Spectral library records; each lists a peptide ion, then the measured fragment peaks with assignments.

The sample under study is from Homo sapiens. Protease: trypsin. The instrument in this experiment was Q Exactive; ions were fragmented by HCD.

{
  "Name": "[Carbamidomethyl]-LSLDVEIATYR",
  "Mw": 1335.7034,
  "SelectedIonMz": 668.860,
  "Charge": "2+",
  "mz": [101.071, 102.055, 110.072, 120.081, 129.066, 129.102, 130.087, 133.086, 136.076, 141.102, 143.118, 147.113, 157.061, 158.060, 167.118, 169.097, 173.129, 175.086, 175.119, 184.145, 185.128, 187.145, 197.129, 199.180, 201.123, 209.129, 212.139, 213.123, 214.155, 215.139, 219.076, 229.118, 230.150, 237.123, 240.134, 242.150, 246.124, 254.150, 258.145, 282.145, 290.114, 316.150, 321.156, 338.182, 343.174, 353.218, 387.167, 405.211, 407.043, 439.230, 441.238, 486.255, 510.268, 623.352, 714.372, 752.395, 851.463, 966.490, 1079.574, 1148.581, 1166.604, 1176.581],
  "I": [18, 13, 12, 26, 11, 25, 11, 11, 19, 99, 711, 16, 25, 34, 10, 267, 13, 72, 48, 13, 37, 19, 12, 20, 17, 77, 27, 123, 21, 14, 11, 14, 67, 77, 128, 12, 41, 170, 103, 86, 52, 14, 11, 14, 22, 32, 999, 13, 23, 20, 20, 47, 36, 45, 13, 85, 78, 125, 136, 15, 118, 12],
  "assignment": ["", "E immonium", "", "", "", "", "", "", "Y immonium", "", "a1", "", "", "", "", "", "int(SL-CO)", "", "y1", "", "int(IA)", "", "", "", "int(SL)", "", "", "", "", "", "", "int(LD)", "a2", "", "b2-H2O", "", "", "", "b2", "", "", "int(SLD)", "y2-NH3", "y2", "", "b3-H2O", "", "", "", "y3", "", "b4", "y4", "y5", "b6", "y6", "y7", "y8", "y9", "", "y10", ""]
}
Match probability: 85%